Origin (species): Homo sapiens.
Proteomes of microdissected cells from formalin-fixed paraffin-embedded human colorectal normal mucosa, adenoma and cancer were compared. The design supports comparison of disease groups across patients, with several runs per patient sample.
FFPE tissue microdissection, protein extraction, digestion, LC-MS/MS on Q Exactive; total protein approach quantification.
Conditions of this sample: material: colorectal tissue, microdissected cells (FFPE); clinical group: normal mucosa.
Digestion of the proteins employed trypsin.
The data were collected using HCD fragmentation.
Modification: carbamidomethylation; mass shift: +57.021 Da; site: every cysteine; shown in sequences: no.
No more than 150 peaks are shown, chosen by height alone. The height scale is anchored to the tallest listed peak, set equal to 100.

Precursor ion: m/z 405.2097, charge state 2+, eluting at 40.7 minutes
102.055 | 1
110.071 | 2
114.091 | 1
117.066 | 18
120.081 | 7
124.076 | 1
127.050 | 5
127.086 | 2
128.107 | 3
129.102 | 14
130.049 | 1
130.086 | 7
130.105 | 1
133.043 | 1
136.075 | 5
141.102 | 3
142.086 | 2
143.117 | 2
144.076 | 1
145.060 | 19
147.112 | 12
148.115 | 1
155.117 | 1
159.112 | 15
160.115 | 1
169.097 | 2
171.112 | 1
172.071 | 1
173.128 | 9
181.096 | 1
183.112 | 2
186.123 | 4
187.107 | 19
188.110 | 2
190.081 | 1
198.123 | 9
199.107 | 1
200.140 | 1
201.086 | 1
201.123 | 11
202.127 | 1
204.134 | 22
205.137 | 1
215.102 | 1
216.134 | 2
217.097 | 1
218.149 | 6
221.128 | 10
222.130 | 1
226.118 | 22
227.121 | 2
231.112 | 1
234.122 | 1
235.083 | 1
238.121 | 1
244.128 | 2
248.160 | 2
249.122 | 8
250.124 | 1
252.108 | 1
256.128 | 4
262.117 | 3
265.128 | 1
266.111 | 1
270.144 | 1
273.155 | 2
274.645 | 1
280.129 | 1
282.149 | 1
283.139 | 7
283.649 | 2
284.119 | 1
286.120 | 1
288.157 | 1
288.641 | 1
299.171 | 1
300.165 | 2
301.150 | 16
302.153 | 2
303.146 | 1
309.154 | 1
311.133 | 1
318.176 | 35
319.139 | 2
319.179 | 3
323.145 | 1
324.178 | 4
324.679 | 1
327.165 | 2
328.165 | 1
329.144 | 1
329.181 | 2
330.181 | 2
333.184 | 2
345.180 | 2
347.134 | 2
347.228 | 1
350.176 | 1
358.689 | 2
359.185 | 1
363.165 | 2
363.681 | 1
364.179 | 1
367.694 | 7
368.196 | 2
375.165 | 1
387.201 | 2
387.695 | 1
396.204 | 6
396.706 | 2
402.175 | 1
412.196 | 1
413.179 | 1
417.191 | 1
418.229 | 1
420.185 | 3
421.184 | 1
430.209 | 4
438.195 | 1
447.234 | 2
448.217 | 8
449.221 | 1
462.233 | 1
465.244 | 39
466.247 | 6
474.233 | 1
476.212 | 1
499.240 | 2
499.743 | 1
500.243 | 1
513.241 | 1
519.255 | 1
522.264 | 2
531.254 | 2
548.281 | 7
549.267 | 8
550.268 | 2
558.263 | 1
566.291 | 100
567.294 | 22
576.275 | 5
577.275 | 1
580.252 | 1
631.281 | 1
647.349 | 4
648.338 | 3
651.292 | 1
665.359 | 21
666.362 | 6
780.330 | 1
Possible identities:
1. GSVTFNGK | 99%
Mods: none
Molecular formula: C35H56N10O12
Precursor error: -3.8 ppm
Species: Homo sapiens
Observed mass: 808.405 Da
Order taken from the database: G1-S2
Peak assignments: 117.066 [a2+], 120.081 [imm F], 127.050 [b2-H2O+], 129.102 [y1-H2O+], 130.086 [y1-NH3+], 130.105 [y1-H2O+ isotope], 144.076 [NG-CO internal], 145.060 [b2+], 147.112 [y1+], 148.115 [y1+ isotope], 172.071 [NG internal], 173.128 [VT-CO internal], 183.112 [VT-H2O internal], 186.123 [y2-H2O+], 187.107 [y2-NH3+], 188.110 [y2-NH3+ isotope], 201.123 [VT internal], 202.127 [VT internal isotope], 204.134 [y2+], 205.137 [y2+ isotope], 216.134 [a3+], 221.128 [TF-CO internal], 222.130 [TF-CO internal isotope], 226.118 [b3-H2O+], 227.121 [b3-H2O+ isotope], 231.112 [TF-H2O internal], 234.122 [FN-CO internal], 244.128 [b3+], 249.122 [TF internal], 250.124 [TF internal isotope], 262.117 [FN internal], 270.144 [SVT-H2O internal], 274.645 [y5-H2O++], 283.649 [y5++], 288.157 [SVT internal], 300.165 [y3-H2O+], 301.150 [y3-NH3+], 302.153 [y3-NH3+ isotope], 318.176 [y3+], 319.139 [FNG internal], 319.179 [y3+ isotope], 324.178 [y6-H2O++], 324.679 [y6-H2O++ isotope], 327.165 [b4-H2O+], 328.165 [b4-H2O+ isotope], 333.184 [y6++], 363.165 [TFN internal], 367.694 [y7-H2O++], 368.196 [y7-H2O++ isotope], 396.204 [precursor-H2O++], 396.706 [precursor-H2O++ isotope], 420.185 [TFNG internal], 421.184 [TFNG internal isotope], 447.234 [y4-H2O+], 448.217 [y4-NH3+], 449.221 [y4-NH3+ isotope], 462.233 [VTFN internal], 465.244 [y4+], 466.247 [y4+ isotope], 474.233 [b5-H2O+], 548.281 [y5-H2O+], 549.267 [y5-NH3+], 550.268 [y5-NH3+ isotope], 566.291 [y5+], 567.294 [y5+ isotope], 647.349 [y6-H2O+], 648.338 [y6-NH3+], 665.359 [y6+], 666.362 [y6+ isotope]